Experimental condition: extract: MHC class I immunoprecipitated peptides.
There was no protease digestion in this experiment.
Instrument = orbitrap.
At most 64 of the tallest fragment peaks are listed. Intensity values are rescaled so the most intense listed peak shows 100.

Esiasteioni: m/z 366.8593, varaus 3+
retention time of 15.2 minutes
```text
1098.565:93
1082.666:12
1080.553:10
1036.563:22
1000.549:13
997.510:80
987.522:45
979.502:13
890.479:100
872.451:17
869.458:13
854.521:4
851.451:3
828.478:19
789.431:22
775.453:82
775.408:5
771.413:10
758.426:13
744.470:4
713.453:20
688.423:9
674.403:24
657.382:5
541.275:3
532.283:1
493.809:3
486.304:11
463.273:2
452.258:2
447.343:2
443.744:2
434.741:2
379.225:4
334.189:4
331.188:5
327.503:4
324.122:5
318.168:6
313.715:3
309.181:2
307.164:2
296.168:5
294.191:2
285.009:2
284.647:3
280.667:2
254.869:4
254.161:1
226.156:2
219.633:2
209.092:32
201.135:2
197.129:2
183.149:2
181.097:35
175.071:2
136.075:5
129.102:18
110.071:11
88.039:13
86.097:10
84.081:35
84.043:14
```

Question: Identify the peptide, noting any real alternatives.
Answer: [Gln->pyro-Glu]-QPDSKRRQT - high, 99%

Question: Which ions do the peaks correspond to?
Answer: 890.479: y7 | 1098.565: prec | 775.453: y6 | 987.522: y8 | 84.081: imm(K-NH3) | 181.097: a2 | 209.092: b2 | 84.043: a1 | 88.039: imm(D) | 979.502: b8 | 758.426: y6-NH3 | 688.423: y5 | 324.122: b3 | 379.225: y6-H2O++ | 851.451: b7 | 280.667: y4++

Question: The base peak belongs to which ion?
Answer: Assignment for m/z 890.479: y7, i.e. the last 7 residues (DSKRRQT), charge 1+.

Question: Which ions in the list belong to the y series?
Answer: y4, y5, y6, y7 and y8.

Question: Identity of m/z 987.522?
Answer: That's y8 at m/z 987.522, in other words the last 8 residues (PDSKRRQT), charge 1+.

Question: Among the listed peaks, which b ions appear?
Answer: b2, b3, b7 and b8.